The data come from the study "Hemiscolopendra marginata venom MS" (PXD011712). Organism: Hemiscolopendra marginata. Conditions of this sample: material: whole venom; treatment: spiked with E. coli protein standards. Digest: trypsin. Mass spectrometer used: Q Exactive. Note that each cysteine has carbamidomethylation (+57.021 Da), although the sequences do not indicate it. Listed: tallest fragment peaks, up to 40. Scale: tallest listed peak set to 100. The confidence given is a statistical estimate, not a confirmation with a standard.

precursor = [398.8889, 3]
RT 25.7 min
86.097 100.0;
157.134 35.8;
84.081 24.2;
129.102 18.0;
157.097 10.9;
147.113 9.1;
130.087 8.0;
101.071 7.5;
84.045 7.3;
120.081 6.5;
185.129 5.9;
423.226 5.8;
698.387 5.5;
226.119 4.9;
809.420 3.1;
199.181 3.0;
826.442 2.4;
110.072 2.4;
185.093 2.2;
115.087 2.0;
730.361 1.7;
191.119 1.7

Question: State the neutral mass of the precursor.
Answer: Take the m/z, subtract 1.00728, multiply what remains by 3, and you get 1193.645 Da.

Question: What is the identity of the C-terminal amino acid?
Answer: Lysine, written K.

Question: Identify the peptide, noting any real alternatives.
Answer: ALSPQFKFEK
Posterior probability: 99%

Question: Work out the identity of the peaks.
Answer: 147.113 y1 +K | 423.226 y3 +FE | 698.387 y5 +FK | 826.442 y6 +Q | 185.129 b2 +AL | 129.102 y1-H2O | 130.087 y1-NH3 | 809.420 y6-NH3 | 157.134 a2 | 157.097 internal SP-CO | 185.093 internal SP | 226.119 internal PQ | 84.045 immonium E-H2O | 84.081 immonium K-NH3 | 86.097 immonium L/I | 101.071 immonium Q | 120.081 immonium F